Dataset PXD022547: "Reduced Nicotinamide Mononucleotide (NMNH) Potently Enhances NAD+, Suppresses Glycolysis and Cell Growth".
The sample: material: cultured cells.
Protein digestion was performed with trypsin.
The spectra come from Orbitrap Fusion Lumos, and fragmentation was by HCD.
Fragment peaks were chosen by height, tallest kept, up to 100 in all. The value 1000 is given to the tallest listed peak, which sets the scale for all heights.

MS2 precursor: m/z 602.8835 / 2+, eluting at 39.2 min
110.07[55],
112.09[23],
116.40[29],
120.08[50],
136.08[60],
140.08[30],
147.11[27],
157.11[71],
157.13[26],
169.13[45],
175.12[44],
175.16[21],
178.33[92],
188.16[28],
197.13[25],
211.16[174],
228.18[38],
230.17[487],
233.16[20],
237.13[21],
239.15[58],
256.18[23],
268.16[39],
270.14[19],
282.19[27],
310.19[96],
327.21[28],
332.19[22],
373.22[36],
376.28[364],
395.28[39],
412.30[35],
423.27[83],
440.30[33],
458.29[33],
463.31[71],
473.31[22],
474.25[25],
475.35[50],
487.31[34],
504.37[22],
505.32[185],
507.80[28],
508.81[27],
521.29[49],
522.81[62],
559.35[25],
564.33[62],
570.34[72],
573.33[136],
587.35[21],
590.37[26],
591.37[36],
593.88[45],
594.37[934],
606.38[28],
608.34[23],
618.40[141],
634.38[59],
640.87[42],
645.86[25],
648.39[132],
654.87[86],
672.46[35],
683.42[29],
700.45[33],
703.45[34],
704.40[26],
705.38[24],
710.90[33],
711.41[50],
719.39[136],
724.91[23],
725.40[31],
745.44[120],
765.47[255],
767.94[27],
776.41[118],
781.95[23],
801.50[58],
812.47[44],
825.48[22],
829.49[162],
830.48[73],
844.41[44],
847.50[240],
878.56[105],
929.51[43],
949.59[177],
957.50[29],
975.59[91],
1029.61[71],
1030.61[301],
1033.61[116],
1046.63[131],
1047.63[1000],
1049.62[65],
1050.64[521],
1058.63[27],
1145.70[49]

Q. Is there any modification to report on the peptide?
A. Yes, this peptide has a TMT 6/10/11-plex tag on K8.

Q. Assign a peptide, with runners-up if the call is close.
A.
1. RVAIFIEK[+229.1629] (0.99)

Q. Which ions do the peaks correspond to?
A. imm. R-NH3 at 112.09, imm. F at 120.08, a2 at 228.18, cleaved tag at 230.17, b2-NH3 at 239.15, b2 at 256.18, b3-NH3 at 310.19, b3 at 327.21, y1 at 376.28, a4 at 412.30, b4-NH3 at 423.27, b4 at 440.30, y2-H2O at 487.31, y2 at 505.32, b5-NH3 at 570.34, prec-H2O++ at 593.88, prec-NH3++ at 594.37, y3 at 618.40, a6 at 672.46, b6-NH3 at 683.42, b6 at 700.45, y4 at 765.47, a7 at 801.50, b7-NH3 at 812.47, b7 at 829.49, y5 at 878.56, y6 at 949.59

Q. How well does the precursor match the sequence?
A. The expected m/z is 602.8844, making the error -1.5 ppm.

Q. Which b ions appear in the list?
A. b2, b3, b4, b6 and b7.

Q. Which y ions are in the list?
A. y1, y2, y3, y4, y5 and y6.